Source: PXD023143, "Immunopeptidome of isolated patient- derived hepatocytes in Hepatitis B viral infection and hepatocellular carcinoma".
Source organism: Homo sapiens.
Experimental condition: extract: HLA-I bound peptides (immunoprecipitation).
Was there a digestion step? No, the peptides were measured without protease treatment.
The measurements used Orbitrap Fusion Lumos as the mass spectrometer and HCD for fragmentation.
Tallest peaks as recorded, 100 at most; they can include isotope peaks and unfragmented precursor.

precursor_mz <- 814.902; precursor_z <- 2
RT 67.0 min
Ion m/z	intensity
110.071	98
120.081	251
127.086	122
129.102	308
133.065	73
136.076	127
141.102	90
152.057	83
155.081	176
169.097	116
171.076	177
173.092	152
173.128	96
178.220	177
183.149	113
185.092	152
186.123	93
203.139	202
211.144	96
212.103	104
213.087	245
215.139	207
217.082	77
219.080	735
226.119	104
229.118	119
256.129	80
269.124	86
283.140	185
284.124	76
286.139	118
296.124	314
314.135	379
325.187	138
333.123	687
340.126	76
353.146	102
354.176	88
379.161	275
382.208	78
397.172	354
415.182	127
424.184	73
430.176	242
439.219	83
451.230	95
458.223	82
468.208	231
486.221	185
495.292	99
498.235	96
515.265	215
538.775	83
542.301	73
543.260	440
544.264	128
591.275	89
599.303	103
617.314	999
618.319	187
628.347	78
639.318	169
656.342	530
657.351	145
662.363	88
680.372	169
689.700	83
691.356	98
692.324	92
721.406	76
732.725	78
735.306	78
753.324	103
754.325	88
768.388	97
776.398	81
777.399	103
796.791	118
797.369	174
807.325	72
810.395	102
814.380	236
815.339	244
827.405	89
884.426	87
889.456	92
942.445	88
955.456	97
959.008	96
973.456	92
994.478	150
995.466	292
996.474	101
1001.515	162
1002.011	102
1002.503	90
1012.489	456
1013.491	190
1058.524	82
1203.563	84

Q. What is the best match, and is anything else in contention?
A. M[Oxidation]ANPIIGNGGAPDTTAL
Conf.: 99%

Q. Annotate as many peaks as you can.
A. {"155.081": "b2-CH4SO+", "203.139": "y2+", "219.080": "b2+", "226.119": "int(GAP)", "269.124": "b3-CH4SO+", "283.140": "int(ANP)", "284.124": "int(APD)", "296.124": "int(PDT-H2O)", "314.135": "int(PDT)", "325.187": "int(NPI)", "333.123": "b3+", "415.182": "int(PDTT)", "430.176": "b4+", "486.221": "int(PDTTA)", "495.292": "int(PIIGN)", "515.265": "a5+", "543.260": "b5+", "544.264": "b5+ 13C", "599.303": "y6-H2O+", "617.314": "y6+", "618.319": "y6+ 13C", "628.347": "a6+", "639.318": "b6-NH3+", "656.342": "b6+", "657.351": "b6+ 13C", "827.405": "b8+", "884.426": "b9+", "955.456": "y11-H2O+", "973.456": "y11+", "994.478": "b11-H2O+", "995.466": "b11-NH3+", "996.474": "b11-NH3+ 13C", "1012.489": "b11+", "1013.491": "b11+ 13C"}

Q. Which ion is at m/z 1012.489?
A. The m/z 1012.489 peak is b11+, meaning the first 11 residues (MANPIIGNGGA), charge 1+.

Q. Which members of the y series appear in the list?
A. y2, y6 and y11.

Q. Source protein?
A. Carbamoyl-phosphate synthase [ammonia], mitochondrial (CPS1, P31327), residues 96 to 112.

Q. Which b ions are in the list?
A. b2, b3, b4, b5, b6, b8, b9 and b11.